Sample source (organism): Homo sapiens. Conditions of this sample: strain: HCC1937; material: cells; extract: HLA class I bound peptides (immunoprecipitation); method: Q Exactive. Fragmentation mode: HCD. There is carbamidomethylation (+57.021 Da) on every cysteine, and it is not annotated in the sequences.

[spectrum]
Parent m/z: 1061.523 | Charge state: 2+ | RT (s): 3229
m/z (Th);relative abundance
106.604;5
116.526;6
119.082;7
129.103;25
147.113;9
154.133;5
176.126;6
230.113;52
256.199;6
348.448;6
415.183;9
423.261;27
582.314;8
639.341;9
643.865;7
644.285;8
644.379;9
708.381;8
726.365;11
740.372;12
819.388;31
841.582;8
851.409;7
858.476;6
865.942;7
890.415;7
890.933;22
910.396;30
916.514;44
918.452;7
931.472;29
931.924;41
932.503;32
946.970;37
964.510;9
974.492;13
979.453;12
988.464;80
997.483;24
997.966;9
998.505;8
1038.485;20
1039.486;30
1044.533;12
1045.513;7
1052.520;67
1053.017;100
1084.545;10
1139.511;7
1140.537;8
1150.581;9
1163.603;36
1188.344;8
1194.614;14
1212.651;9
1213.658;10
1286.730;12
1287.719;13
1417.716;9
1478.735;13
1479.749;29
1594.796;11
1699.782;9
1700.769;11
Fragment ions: {"y1 +K": 147.113, "y3 +YL": 423.261, "y5 +SE": 639.341, "y6 +S": 726.365, "y9 +TKE": 1084.545, "y10 +K": 1212.651, "y12 +HE": 1478.735, "y15++ +GED": 890.415, "y16++ +L": 946.970, "b2 +TQ": 230.113, "b6": 644.285, "b8 +HE": 910.396, "b9 +K": 1038.485, "b10 +T": 1139.511, "b15": 1699.782, "b16++ +Y": 931.924, "b17++ +L": 988.464, "y1-H2O": 129.103, "y10-H2O": 1194.614, "b17-H2O++": 979.453, "precursor-H2O++": 1052.520, "precursor-NH3++": 1053.017, "internal LGED": 415.183, "y10 isotope": 1213.658}
Proposed sequence: TQLGEDHEKTKESSEYLK
Chance of being right: 99%
Also possible: none
Formula: C90H144N24O35 | Calculated mass: 2121.0226 Da | Share of listed intensity explained: 54% | Protein: Clustered mitochondria protein homolog (CLUH, O75153) | Species: Homo sapiens | Precursor neutral mass: 2121.031 Da | Order taken from the database: T1-Q2, G4-D6, H7-E8, K11-E12, S14-E15